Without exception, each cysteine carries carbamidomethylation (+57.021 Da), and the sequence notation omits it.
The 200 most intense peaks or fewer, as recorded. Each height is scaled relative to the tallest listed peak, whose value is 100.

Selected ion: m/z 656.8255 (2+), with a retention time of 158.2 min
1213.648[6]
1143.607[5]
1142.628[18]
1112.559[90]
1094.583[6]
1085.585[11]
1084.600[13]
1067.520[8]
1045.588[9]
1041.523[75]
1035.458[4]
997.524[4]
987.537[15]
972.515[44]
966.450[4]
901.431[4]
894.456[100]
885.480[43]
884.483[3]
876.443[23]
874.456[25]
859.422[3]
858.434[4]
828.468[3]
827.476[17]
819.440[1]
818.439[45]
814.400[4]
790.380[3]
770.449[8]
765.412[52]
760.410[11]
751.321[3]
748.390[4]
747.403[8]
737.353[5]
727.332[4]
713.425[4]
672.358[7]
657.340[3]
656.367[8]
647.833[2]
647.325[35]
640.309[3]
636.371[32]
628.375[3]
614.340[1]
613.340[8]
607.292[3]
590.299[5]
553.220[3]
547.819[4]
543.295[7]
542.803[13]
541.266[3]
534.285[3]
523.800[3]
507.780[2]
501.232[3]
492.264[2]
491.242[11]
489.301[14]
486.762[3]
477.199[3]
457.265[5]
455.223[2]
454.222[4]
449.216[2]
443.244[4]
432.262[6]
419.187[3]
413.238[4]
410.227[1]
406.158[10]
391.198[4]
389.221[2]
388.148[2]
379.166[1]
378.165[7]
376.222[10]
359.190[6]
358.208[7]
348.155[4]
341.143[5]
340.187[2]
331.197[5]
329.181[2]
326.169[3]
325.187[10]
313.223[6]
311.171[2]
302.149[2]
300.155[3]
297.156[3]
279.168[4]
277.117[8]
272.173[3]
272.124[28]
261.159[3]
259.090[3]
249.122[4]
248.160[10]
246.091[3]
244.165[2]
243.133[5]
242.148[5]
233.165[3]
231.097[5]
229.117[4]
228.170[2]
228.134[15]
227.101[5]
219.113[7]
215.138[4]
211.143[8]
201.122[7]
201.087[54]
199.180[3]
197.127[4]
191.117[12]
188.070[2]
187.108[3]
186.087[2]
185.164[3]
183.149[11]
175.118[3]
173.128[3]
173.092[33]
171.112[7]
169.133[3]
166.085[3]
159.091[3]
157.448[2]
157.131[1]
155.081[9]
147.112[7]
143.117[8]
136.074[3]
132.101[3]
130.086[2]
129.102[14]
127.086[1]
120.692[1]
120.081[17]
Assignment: AEAFEEFLQTK - almost certain
Molecular formula: C60H89N13O20; Mass error: +1.3 ppm; Backbone bonds with an ion: 9 of 10; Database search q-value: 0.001; Observed mass: 1311.636 Da; Order taken from the database: A1-E2
Ions assigned:
120.081  F immonium
129.102  y1-H2O
130.086  y1-NH3
147.112  y1
173.092  a2
191.117  int(AF-CO)
201.087  b2
219.113  int(AF)
231.097  int(EE-CO)
233.165  int(FL-CO)
242.148  int(LQ)
248.160  y2
249.122  int(FE-CO)
259.090  int(EE)
261.159  int(FL)
272.124  b3
277.117  int(FE)
348.155  int(EAF)
358.208  y3-H2O
359.190  y3-NH3
376.222  y3
388.148  int(FEE-H2O)
389.221  int(FLQ)
391.198  a4
406.158  int(FEE)
419.187  b4
477.199  int(EAFE)
489.301  y4
636.371  y5
747.403  y6-H2O
748.390  y6-NH3
765.412  y6
876.443  y7-H2O
894.456  y7
1041.523  y8
1112.559  y9

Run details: The sample under study is from Schaalia odontolytica. Experimental condition: material: cell wall; medium: brain heart infusion (BHI) broth; time: 24 h growth; extract: mutanolysin-released cell wall proteins. The proteins underwent trypsin digestion. Spectra from Orbitrap Fusion.